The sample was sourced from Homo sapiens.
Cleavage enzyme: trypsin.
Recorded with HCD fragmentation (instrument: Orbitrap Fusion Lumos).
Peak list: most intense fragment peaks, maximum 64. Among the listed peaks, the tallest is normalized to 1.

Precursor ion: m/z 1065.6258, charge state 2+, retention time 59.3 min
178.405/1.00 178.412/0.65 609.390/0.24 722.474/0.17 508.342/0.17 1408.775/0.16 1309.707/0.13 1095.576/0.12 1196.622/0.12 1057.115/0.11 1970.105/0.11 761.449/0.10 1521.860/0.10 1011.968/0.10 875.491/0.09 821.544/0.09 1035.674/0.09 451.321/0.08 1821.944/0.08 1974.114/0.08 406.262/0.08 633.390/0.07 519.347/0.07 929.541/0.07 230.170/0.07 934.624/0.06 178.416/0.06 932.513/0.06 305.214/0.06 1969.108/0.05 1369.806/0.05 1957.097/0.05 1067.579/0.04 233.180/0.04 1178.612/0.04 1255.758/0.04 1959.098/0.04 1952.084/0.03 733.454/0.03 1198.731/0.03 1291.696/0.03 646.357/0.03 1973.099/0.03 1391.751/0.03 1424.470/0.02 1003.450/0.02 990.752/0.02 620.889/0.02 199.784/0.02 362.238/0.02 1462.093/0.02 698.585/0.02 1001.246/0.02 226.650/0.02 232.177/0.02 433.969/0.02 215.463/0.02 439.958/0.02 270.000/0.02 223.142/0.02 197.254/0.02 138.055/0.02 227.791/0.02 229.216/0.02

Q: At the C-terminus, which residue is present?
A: Lysine (K)

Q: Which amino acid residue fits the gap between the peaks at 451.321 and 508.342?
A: Observed 57.021, residue mass 57.021, matched to glycine (G).

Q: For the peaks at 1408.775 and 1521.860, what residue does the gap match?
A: The observed gap, 113.085, agrees with the residue mass of leucine or isoleucine (L/I), 113.084.

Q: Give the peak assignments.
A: 451.321: y1 +K[TMTpro]; 508.342: y2 +G; 609.390: y3 +T; 722.474: y4 +I; 821.544: y5 +V; 934.624: y6 +L; 1035.674: y7 +T; 1198.731: y8 +Y; 1255.758: y9 +G; 1369.806: y10 +N; 406.262: b1 +[TMTpro]-T; 519.347: b2 +L; 633.390: b3 +N; 761.449: b4 +Q; 875.491: b5 +N; 932.513: b6 +G; 1095.576: b7 +Y; 1196.622: b8 +T; 1309.707: b9 +L; 1408.775: b10 +V; 1521.860: b11 +I; 1178.612: b8-H2O; 1291.696: b9-H2O; 1391.751: b10-NH3; 733.454: a4; 1067.579: a7; 1057.115: prec-NH3++; 305.214: tag ion

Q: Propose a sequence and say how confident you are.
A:
#1 [TMTpro]-TLNQNGYTLVITGK[TMTpro] (prob. 99%)

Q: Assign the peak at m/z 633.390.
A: The ion b3 accounts for m/z 633.390: the first 3 residues (TLN), charge 1+.

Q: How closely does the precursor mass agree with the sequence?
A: m/z (calc) = 1065.6244; error = +1.4 ppm.

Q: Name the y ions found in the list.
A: y1, y2, y3, y4, y5, y6, y7, y8, y9 and y10.

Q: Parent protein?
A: Hepatocyte growth factor receptor (MET, P08581), residues 495 to 508.